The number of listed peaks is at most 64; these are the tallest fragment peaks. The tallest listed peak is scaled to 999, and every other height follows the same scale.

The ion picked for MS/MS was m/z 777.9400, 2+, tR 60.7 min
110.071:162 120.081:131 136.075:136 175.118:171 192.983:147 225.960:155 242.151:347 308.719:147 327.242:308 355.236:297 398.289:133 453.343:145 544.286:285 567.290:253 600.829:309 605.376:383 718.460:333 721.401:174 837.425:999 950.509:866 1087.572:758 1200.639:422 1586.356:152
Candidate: LAGILHLGNVGFTSR, 0.99
Modifications: none
Elemental formula: C70H115N21O19
Precursor error: -1.5 ppm
Matched intensity: 86%
Bond coverage: 8 of 14
Protein: Unconventional myosin-Va (MYO5A, Q9Y4I1)
Taxon: Homo sapiens
Measured neutral mass: 1553.865 Da
Cleavage: one end was not made by the enzyme
Order not shown by the fragments: A2-G3, G8-V10, G11-S14
Annotation: y8 (837.425) | y9 (950.509) | y10 (1087.572) | y11 (1200.639) | b6 (605.376) | b3 (242.151) | b7 (718.460) | y11^2+ (600.829) | a4 (327.242) | b4 (355.236) | y10^2+ (544.286) | y5 (567.290) | y14^2+ (721.401) | y1 (175.118) | Imm-H (110.071) | Imm-F (120.081)

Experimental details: In terms of species, the sample is from Homo sapiens. Experimental condition: material: cell lysate affinity pull-down. Proteins were digested with trypsin. Note that the data were acquired on Q Exactive Plus with HCD fragmentation.